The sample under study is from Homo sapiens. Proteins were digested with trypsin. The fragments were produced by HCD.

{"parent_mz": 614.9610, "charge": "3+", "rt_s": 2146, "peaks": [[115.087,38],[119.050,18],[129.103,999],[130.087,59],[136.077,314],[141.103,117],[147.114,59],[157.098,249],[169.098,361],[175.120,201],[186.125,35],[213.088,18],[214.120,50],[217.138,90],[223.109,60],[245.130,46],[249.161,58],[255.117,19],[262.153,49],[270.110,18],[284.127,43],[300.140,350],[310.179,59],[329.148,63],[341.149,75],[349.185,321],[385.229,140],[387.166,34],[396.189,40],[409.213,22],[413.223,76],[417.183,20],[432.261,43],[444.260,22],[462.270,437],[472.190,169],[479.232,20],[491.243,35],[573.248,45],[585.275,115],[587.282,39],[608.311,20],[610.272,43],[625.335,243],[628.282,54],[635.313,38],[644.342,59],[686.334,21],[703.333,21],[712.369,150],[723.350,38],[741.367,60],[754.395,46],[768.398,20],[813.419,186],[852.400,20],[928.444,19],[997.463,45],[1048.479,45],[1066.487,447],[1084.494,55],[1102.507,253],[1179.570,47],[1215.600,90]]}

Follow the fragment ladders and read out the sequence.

Precursor m/z = 614.9610, charge = 3+, neutral mass = 1841.861 Da.

Here is the y series, read from the C-terminus and starting from water plus a proton (19.018):
y1 175.120: +156.102 = R
y2 262.153: +87.033 = S
y3 349.185: +87.032 = S
y4 462.270: +113.085 = L/I
y5 625.335: +163.065 = Y
y6 712.369: +87.034 = S
y7 813.419: +101.050 = T
y8 928.444: +115.025 = D
y10 1102.507: +174.063 = a gap consistent with S + S
y11 1215.600: +113.093 = L/I
Between the last y ion and the whole peptide (MH+): 627.27 = a stretch that the mass alone does not identify

We read the b series from the N-terminus, starting from a proton (1.007):
b(n) 157.098: +156.091 = maybe R, or G + V; order not shown
b(n) 214.120: +57.022 = G
b(n) 329.148: +115.028 = D
b(n) 628.282: +299.134 = a stretch that the mass alone does not identify
b(n) 741.367: +113.085 = L/I

Result: {156.091}GD{299.134}L{174.063}DTSYLSSR, incomplete where a mass is shown. L is written for L/I.

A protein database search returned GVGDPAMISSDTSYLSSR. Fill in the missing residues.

The gap of 156.091 is GV, calculated 156.090.
The gap of 299.134 is PAM, calculated 299.130.
The gap of 174.063 is SS, calculated 174.064.
Total: 1841.847 Da calculated, 1841.861 Da from the precursor.

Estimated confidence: 99%
Explained peaks:
129.103,a2
136.077,imm Y
141.103,internal PA-CO
157.098,b2
169.098,internal PA
175.120,y1
186.125,a3
213.088,internal DP
214.120,b3
262.153,y2
270.110,internal GDP
284.127,internal DPA
300.140,internal PAM
329.148,b4
341.149,internal GDPA
349.185,y3
413.223,internal PAMI
444.260,y4-H2O
462.270,y4
479.232,b6-H2O
608.311,y5-NH3
610.272,b7-H2O
625.335,y5
628.282,b7
712.369,y6
723.350,b8-H2O
741.367,b8
813.419,y7
928.444,y8
997.463,y9-H2O
1084.494,y10-H2O
1102.507,y10
1215.600,y11